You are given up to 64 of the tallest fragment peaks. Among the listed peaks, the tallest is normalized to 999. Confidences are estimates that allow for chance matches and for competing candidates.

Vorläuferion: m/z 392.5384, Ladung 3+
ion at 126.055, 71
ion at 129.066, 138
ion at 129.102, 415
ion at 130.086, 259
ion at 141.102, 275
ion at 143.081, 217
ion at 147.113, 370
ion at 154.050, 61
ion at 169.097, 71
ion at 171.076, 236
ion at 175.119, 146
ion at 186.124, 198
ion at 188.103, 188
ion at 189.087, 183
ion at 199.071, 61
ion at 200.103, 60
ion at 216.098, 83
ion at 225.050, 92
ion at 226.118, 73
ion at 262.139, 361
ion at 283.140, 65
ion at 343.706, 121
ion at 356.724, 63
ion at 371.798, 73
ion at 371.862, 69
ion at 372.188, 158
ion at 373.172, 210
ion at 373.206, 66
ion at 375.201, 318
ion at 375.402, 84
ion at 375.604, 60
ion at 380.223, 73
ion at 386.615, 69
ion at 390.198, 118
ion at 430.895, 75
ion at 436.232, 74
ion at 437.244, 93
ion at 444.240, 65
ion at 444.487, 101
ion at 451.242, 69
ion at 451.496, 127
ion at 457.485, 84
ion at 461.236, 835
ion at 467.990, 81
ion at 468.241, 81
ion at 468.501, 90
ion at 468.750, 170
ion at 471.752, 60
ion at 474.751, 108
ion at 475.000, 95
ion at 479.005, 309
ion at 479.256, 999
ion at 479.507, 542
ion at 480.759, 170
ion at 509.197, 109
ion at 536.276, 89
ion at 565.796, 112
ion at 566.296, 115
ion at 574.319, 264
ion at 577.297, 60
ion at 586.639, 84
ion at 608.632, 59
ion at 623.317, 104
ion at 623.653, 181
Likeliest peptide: NTSNK(cam)IAQDK (90%)
Mods: carbamidomethylation on K5
Chemical formula: C47H82N16O19
Calculated mass: 1174.5942 Da
Bond coverage: 8 of 9
Source protein: DNA repair protein RAD50 (RAD50, Q92878)
Residues: 934-943
Species: Homo sapiens
Neutral mass: 1174.593 Da
Stretches of unproven order: N1-T2
Assignments: y1 (147.113), y2 (262.139), y3 (390.198), y4 (461.236), y5 (574.319), y6^2 (380.223), y7^2 (437.244), y8^2 (480.759), b2 (216.098), y1-H2O (129.102), y1-NH3 (130.086), y3-H2O (372.188), y3-NH3 (373.172), y8-H2O^2 (471.752), b2-NH3 (199.071), a2 (188.103)

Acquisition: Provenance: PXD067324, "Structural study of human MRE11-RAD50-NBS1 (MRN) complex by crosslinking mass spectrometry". Biological source: Homo sapiens. Sample details: material: purified recombinant MRN complex with ATM and DNA; strain: Expi293F (expression host); treatment: BS3 crosslinking with 80 bp dsDNA, ATP and ATM; extract: in-gel trypsin digest. enzyme=trypsin. MS instrument: Orbitrap Exploris 480. Where isotope peaks gave a fragment's charge, it was converted to its singly charged m/z.